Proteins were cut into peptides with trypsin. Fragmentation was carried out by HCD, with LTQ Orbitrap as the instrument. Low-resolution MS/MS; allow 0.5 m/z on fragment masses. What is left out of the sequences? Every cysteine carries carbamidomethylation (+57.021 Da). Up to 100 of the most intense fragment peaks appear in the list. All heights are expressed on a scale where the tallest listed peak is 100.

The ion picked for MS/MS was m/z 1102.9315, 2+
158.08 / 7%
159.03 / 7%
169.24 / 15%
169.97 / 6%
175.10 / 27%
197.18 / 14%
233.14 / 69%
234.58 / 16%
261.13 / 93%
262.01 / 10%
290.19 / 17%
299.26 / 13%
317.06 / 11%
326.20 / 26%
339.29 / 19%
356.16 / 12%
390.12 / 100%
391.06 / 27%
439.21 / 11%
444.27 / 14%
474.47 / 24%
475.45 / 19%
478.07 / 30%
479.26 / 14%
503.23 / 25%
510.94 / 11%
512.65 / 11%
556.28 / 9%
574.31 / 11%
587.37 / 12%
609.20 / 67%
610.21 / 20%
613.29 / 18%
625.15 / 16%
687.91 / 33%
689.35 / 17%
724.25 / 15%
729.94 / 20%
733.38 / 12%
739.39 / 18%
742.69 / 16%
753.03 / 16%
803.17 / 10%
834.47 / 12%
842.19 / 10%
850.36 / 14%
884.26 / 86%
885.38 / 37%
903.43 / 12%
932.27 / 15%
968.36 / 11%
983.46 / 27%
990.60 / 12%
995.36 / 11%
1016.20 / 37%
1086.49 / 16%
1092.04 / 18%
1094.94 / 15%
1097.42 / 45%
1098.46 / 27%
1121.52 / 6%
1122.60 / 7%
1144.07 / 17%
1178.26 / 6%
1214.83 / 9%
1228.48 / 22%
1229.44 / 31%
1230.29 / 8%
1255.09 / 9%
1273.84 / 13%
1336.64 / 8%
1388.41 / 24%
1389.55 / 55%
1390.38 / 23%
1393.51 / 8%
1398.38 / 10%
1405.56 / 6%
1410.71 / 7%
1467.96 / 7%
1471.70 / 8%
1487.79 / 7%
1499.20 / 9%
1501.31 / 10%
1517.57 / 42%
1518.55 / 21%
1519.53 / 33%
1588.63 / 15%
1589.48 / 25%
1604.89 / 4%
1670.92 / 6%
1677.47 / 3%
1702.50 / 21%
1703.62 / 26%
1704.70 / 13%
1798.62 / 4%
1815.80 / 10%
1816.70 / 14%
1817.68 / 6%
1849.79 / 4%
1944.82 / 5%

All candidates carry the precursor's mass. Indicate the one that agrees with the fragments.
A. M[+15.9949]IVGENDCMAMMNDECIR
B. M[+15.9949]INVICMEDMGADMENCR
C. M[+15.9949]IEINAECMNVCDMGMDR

Answer: C
How many b and y ions match? 3 for A, 7 for B and 19 for C.

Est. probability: 99%
Peak labels: b3 (390.12); b2 (261.13); y7 (884.26); a2 (233.14); y5 (609.20); y9 (1097.42); y12 (1517.57); y7 iso1 (885.38); y4 (478.07); y1 (175.10); y8 (983.46); y9 iso1 (1098.46); b3 iso1 (391.06); y14 iso1 (1703.62); b4 (503.23); y11 (1388.41); y10 (1228.48); y14 (1702.50); y12 iso1 (1518.55); y5 iso1 (610.21); y2 (290.19); y13 (1588.63); y6 (724.25); y15 (1815.80); y1-NH3 (158.08); y16 (1944.82); y15-NH3 (1798.62)